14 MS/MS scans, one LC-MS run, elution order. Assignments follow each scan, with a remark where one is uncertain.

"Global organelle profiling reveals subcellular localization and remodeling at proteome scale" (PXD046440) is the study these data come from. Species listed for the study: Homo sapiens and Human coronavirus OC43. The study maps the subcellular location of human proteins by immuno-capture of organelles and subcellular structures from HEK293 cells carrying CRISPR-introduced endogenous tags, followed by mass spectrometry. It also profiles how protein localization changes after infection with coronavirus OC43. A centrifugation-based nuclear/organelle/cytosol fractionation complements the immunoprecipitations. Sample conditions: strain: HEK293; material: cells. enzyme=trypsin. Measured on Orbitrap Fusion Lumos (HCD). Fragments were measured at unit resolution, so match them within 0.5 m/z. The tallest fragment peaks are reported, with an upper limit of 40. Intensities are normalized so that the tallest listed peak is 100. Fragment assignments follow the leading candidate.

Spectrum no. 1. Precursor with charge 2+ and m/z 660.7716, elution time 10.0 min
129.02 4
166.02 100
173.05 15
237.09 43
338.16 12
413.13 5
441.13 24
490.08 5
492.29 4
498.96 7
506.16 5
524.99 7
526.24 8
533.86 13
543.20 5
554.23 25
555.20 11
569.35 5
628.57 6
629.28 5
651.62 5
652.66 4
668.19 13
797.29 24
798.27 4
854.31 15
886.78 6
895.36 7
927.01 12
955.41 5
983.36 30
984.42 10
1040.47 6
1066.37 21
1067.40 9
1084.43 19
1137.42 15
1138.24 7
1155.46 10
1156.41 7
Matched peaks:
y1	166.02
y2	237.09
y3	338.16
a4	413.13
b4	441.13
b9^2+	492.29
y5-H2O	506.16
a5	526.24
b10-H2O^2+	533.86
b5	554.23
b5 isotope	555.20
b6	668.19
b7	797.29
b7 isotope	798.27
b8	854.31
a9	955.41
b9	983.36
b9 isotope	984.42
b10-H2O	1066.37
b10	1084.43
b11-H2O	1137.42
b11-H2O isotope	1138.24
b11	1155.46
b11 isotope	1156.41
Proposed sequence: SSEHINEGETAM[+15.9949]
Chance of being right: 99%
Molecular formula: C51H81N15O24S; Share of listed intensity explained: 80%; From protein: Basigin (BSG, P35613); Position in protein: 228-239; Taxon: Homo sapiens; Neutral mass: 1319.529 Da; Peptide ends: one end was not made by the enzyme

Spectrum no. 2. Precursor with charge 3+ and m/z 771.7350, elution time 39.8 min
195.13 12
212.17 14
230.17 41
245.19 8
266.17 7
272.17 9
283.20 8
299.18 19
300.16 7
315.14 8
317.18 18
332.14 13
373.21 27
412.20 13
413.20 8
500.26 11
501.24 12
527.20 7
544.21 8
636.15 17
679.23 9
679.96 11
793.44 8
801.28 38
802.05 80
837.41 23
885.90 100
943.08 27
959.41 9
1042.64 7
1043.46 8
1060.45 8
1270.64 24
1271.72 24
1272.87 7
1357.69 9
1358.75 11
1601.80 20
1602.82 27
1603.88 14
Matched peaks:
b2-H2O	212.17
b2	230.17
b3-H2O	299.18
b3	317.18
y3	373.21
b4-H2O	412.20
y4	501.24
b5-NH3	527.20
b5	544.21
y11^2+	636.15
y12^2+	679.23
y14^2+	801.28
y15^2+	837.41
y16^2+	885.90
y8	959.41
y9	1060.45
y11	1270.64
y12	1357.69
y14	1601.80
Proposed sequence: TQSLNPAPFSPLTAQQMKPEK
Chance of being right: 99%
Molecular formula: C102H165N27O32S; Share of listed intensity explained: 57%; From protein: Afadin (AFDN, P55196); Position in protein: 1446-1466; Taxon: Homo sapiens; Neutral mass: 2312.183 Da

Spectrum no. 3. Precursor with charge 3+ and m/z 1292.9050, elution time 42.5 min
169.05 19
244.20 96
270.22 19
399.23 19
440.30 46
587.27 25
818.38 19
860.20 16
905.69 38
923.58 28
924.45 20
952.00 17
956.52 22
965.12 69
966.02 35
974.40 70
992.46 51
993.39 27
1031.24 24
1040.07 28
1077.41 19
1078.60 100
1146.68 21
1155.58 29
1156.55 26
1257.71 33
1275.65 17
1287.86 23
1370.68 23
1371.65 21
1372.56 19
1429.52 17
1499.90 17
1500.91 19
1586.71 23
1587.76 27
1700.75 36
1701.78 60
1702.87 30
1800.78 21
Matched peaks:
b2	169.05
y2	244.20
b3	270.22
b4	399.23
y4	440.30
b6 or y5	587.27
y8	818.38
y9	905.69
b17^2+	923.58
b18-H2O^2+	965.12
b18^2+	974.40
y10	992.46
y10 isotope	993.39
y11	1155.58
y11 isotope	1156.55
y13	1370.68
y13 isotope	1371.65
y14	1499.90
y14 isotope	1500.91
y15	1586.71
y15 isotope	1587.76
y16	1700.75
Proposed sequence: PATETSMNTASHSLC[+57.0215]EQTMVNSENTYSSGSSFPVPK
Chance of being right: 90%
Molecular formula: C160H250N44O62S3; Share of listed intensity explained: 59%; From protein: Desmoglein-2 (DSG2, Q14126); Position in protein: 857-892; Taxon: Homo sapiens; Neutral mass: 3875.693 Da

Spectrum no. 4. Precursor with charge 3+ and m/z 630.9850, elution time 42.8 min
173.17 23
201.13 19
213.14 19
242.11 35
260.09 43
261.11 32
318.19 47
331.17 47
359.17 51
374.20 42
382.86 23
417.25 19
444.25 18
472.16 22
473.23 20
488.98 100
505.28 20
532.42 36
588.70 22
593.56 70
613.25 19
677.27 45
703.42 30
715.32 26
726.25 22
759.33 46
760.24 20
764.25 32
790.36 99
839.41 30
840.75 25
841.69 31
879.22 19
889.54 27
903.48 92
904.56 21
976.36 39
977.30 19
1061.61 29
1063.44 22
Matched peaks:
b3	374.20
y7^2+	382.86
y9^2+	488.98
y4	505.28
y10^2+	532.42
y11^2+	588.70
y16^3+	593.56
b6	715.32
y14^2+	759.33
y7	764.25
y15^2+	840.75
y8	879.22
y16^2+	889.54
y9	976.36
y9 isotope	977.30
y10	1063.44
Proposed sequence: LPYLVELSPDGSDSRDK
Chance of being right: 99%
Molecular formula: C82H131N21O30; Share of listed intensity explained: 41%; Neutral mass: 1889.933 Da

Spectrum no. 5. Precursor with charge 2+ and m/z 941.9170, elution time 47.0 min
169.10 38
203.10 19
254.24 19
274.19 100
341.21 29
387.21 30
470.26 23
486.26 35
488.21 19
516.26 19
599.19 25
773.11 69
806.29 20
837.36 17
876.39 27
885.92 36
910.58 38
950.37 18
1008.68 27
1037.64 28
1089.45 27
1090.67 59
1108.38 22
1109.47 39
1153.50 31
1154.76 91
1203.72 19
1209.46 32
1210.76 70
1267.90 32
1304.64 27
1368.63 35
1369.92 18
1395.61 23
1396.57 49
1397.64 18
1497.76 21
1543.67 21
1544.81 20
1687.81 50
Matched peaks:
a2	169.10
b3	254.24
b4	341.21
b5-H2O	470.26
b5	488.21
y13-H2O^2+	806.29
y7 or b8	876.39
y9	1108.38
y10	1209.46
y11	1395.61
Proposed sequence: PVGSFWTTMAEEDEQR
Chance of being right: 90%
Molecular formula: C81H119N21O29S; Share of listed intensity explained: 19%; From protein: Cytoskeleton-associated protein 2 (CKAP2, Q8WWK9); Position in protein: 402-417; Taxon: Homo sapiens; Neutral mass: 1881.819 Da

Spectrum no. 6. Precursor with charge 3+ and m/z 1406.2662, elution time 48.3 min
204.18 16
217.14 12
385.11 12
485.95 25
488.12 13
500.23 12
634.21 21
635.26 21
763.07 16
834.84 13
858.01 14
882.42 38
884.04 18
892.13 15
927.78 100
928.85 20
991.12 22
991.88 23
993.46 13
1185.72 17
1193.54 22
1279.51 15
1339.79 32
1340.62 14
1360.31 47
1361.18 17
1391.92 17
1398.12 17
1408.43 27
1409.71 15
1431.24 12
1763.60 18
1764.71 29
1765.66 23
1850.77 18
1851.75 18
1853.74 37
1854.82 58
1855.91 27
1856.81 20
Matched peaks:
y4-NH3	488.12
y5	634.21
y6	763.07
y15^2+	882.42
y7	892.13
b12	1339.79
b12 isotope	1340.62
y12	1391.92
y15	1763.60
y16	1850.77
y16 isotope	1851.75
Proposed sequence: LSSSEETESTQC[+57.0215]C[+57.0215]PGSPVAQTESPC[+57.0215]DLSSIVEEENTDR picked at isotope +1
Chance of being right: 60%
Neutral mass: 4215.777 Da (M+1 peak)

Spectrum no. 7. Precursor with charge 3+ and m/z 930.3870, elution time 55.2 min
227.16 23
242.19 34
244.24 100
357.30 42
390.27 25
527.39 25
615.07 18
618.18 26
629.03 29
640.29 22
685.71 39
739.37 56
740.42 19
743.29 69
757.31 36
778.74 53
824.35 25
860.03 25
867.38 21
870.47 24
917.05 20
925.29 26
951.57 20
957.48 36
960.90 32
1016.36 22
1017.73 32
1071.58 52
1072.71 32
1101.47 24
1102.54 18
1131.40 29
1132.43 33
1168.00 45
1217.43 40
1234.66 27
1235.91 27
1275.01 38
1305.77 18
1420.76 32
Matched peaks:
b4^2+	244.24
b10^2+	615.07
y8	824.35
b8	1016.36
y10	1101.47
y10 isotope	1102.54
b9	1131.40
b22^2+	1234.66
Proposed sequence: YAHDDDWIDPTDMLNYDAASGTM[+15.9949]R
Chance of being right: 30%
Neutral mass: 2788.139 Da

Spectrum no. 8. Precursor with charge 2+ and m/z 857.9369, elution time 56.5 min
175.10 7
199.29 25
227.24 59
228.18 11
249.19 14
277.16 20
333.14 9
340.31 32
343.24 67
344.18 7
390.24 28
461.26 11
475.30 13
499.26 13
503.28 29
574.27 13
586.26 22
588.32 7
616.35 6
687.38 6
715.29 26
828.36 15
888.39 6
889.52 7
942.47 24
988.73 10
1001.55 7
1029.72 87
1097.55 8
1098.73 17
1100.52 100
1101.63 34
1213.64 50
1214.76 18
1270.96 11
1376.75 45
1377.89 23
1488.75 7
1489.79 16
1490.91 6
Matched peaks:
b3	333.14
a5	475.30
b5	503.28
a7	687.38
b7	715.29
b9	942.47
y10	1097.55
b11	1100.52
b11 isotope	1101.63
Proposed sequence: DC[+57.0215]GLGDPQVASELLLK
Chance of being right: 25%
Could also be: SLEEERTPTPVHYR picked at isotope +1, 20%
Neutral mass: 1713.859 Da

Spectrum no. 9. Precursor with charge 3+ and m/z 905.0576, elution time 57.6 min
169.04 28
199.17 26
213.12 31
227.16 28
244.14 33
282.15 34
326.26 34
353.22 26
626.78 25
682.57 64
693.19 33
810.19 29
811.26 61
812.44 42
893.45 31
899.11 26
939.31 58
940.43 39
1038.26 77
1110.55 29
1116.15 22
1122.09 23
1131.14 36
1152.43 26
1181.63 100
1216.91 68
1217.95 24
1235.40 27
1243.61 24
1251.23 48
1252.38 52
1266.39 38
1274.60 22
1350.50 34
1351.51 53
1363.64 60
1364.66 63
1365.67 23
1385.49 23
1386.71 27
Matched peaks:
b2	169.04
b3	282.15
b4	353.22
y12^2+	682.57
y7	810.19
prec-H2O^3+	899.11
y8	939.31
y8 isotope	940.43
y9	1038.26
b11 or y20-NH3^2+	1122.09
y22^2+	1216.91
b12	1251.23
y11	1266.39
b13	1350.50
y12	1363.64
y12 isotope	1364.66
Proposed sequence: APLATGEDDDDEVPDLVENFDEASK + a sodium ion in place of a proton (+21.982 Da) (site open)
Chance of being right: 40%
Neutral mass: 2712.151 Da

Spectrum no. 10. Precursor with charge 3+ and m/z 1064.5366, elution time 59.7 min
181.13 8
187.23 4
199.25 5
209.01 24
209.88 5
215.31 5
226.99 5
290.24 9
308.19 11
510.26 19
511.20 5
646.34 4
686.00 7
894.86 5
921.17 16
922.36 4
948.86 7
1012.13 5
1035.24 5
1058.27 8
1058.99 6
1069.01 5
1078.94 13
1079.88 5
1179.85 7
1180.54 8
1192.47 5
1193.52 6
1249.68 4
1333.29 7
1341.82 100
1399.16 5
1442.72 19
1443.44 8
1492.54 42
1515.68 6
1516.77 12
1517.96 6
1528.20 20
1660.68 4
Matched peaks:
a2	181.13
b2	209.01
b3-H2O	290.24
b3	308.19
b5	510.26
b5 isotope	511.20
y11^2+	686.00
y23^3+	894.86
y15^2+	921.17
y18^2+	1078.94
y20^2+	1193.52
y21^2+	1249.68
y23^2+	1341.82
y24^2+	1399.16
y25^2+	1442.72
y26^2+	1492.54
y27^2+	1528.20
Proposed sequence: HAVSDPSILDSLDLNEDEREVLINN[+0.9840]INR
Chance of being right: 15%
Could also be: HAVSDPSILDSLDLNEDEREVLIN[+0.9840]NINR, 10%; HAVSDPSILDSLDLNEDEREVLINNIN[+0.9840]R, 10%
Neutral mass: 3190.588 Da

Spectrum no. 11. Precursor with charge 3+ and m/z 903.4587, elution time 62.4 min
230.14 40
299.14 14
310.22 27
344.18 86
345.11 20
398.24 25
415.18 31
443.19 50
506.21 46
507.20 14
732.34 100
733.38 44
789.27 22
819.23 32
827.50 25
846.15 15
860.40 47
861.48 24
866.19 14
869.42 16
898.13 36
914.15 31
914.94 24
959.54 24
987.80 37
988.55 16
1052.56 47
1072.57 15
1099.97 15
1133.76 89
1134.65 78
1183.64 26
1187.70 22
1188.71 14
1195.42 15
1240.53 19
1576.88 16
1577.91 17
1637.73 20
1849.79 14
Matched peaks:
b2	230.14
y2	310.22
b3	344.18
a4	415.18
b4	443.19
y4	506.21
y4 isotope	507.20
y6	732.34
y6 isotope	733.38
y13^2+ or y19^3+	789.27
b13^2+	819.23
y20^3+	827.50
y7	860.40
y7 isotope	861.48
y15^2+	914.15
y8	959.54
y16^2+	987.80
y9	1072.57
y18^2+	1133.76
y10	1187.70
y10 isotope	1188.71
y20^2+	1240.53
y13	1576.88
y13 isotope	1577.91
Proposed sequence: [+57.0215]-GDNVYEFHLEFLDLVKPEPVYK
Chance of being right: 70%
Neutral mass: 2707.354 Da

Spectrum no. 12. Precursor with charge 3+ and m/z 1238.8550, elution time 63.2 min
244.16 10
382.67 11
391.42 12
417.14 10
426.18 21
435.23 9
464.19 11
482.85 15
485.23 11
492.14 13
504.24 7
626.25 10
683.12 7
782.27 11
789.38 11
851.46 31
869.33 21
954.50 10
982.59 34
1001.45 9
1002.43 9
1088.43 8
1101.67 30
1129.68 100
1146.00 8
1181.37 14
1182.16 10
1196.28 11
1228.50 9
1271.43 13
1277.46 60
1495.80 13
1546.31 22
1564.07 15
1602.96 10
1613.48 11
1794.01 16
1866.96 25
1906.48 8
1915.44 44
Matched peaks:
y3	391.42
b8^2+	417.14
y4	504.24
y6	789.38
y8	1001.45
y18^2+	1088.43
y19^2+	1146.00
y20^2+	1181.37
Proposed sequence: NGDGFVDQDEYIADM[+15.9949]FSHEEN[+0.9840]GPEPDWVLSER
Chance of being right: 25%
Could also be: N[+0.9840]GDGFVDQDEYIADM[+15.9949]FSHEENGPEPDWVLSER, 15%
Neutral mass: 3713.543 Da

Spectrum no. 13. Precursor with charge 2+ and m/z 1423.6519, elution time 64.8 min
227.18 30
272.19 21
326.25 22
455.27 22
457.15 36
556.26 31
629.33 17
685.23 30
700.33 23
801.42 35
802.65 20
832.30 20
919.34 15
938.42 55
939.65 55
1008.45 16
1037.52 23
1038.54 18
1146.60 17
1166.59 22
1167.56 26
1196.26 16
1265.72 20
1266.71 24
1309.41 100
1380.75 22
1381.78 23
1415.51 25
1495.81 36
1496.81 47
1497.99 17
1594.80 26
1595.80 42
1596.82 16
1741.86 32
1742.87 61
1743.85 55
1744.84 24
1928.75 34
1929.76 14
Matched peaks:
y2	272.19
b4	457.15
b5	556.26
y5	629.33
b6	685.23
y6	700.33
y7	801.42
b7	832.30
b8	919.34
y8	938.42
y17^2+	1008.45
y9	1037.52
y9 isotope	1038.54
y10	1166.59
y11	1265.72
y12	1380.75
y12 isotope	1381.78
prec-NH3^2+	1415.51
y13	1495.81
y14	1594.80
y15	1741.86
Proposed sequence: DDPEVQ[+0.9840]FSWFVDDVEVHTAQTQPR
Chance of being right: 98%
Molecular formula: C126H180N32O44; Share of listed intensity explained: 46%; Neutral mass: 2845.289 Da

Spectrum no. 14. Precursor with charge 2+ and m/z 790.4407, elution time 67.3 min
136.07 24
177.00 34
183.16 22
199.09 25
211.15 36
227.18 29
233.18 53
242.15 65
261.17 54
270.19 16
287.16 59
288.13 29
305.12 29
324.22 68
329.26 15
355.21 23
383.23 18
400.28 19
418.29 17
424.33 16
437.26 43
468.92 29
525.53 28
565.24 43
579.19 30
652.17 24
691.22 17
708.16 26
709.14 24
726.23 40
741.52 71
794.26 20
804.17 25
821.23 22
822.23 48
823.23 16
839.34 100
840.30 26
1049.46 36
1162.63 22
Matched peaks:
Imm-Y	136.07
y2	177.00
a2	233.18
b2	261.17
y3	305.12
y4-H2O	400.28
y4	418.29
b3	424.33
b6-H2O	708.16
b6	726.23
y7	741.52
b7-H2O	821.23
b7	839.34
b7 isotope	840.30
b9	1049.46
b10	1162.63
Proposed sequence: LFYTSNIPIILQSA
Chance of being right: 99%
Molecular formula: C75H118N16O21; Share of listed intensity explained: 44%; Neutral mass: 1578.867 Da; Peptide ends: one end was not made by the enzyme